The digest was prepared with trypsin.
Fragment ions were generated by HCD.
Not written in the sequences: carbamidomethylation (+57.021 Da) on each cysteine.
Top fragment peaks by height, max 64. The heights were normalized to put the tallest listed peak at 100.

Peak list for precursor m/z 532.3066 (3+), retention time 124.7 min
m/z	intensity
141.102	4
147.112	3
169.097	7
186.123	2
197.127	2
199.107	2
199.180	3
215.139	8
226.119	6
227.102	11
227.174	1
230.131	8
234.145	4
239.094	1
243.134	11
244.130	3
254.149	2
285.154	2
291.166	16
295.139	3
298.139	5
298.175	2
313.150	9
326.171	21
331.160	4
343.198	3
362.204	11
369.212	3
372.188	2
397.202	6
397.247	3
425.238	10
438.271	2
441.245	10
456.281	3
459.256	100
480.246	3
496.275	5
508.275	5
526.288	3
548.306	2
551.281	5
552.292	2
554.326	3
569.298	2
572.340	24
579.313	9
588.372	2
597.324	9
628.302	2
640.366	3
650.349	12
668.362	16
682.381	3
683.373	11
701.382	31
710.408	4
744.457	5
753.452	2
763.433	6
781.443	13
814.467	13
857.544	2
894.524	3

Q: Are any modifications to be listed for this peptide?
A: No, there is none to report.

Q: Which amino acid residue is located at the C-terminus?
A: Lysine, i.e. K.

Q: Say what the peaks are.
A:
  147.112 y(1) +K
  234.145 y(2) +S
  291.166 y(3) +G
  362.204 y(4) +A
  459.256 y(5) +P
  230.131 y(5)++
  572.340 y(6) +I
  701.382 y(7) +E
  814.467 y(8) +I
  169.097 b(2) +AP
  298.139 b(3) +E
  496.275 b(5) +VV
  597.324 b(6) +T
  668.362 b(7) +A
  781.443 b(8) +L
  894.524 b(9) +I
  441.245 y(5)-H2O
  554.326 y(6)-H2O
  683.373 y(7)-H2O
  579.313 b(6)-H2O
  650.349 b(7)-H2O
  763.433 b(8)-H2O
  141.102 a(2)
  640.366 a(7)
  753.452 a(8)
  199.107 internal-PE-CO
  199.180 internal-LI-CO
  215.139 internal-IE-CO
  226.119 internal-PAG
  227.102 internal-PE
  227.174 internal-LI
  243.134 internal-IE
  313.150 internal-PAGS
  326.171 internal-PEV
  425.238 internal-PEVV
  526.288 internal-PEVVT

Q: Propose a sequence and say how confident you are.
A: {"APEVVTALIEIPAGSK": "99%"}

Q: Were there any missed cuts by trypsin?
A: There are none.

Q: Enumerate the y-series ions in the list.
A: y1, y2, y3, y4, y5, y6, y7 and y8.

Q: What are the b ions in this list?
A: b2, b3, b5, b6, b7, b8 and b9.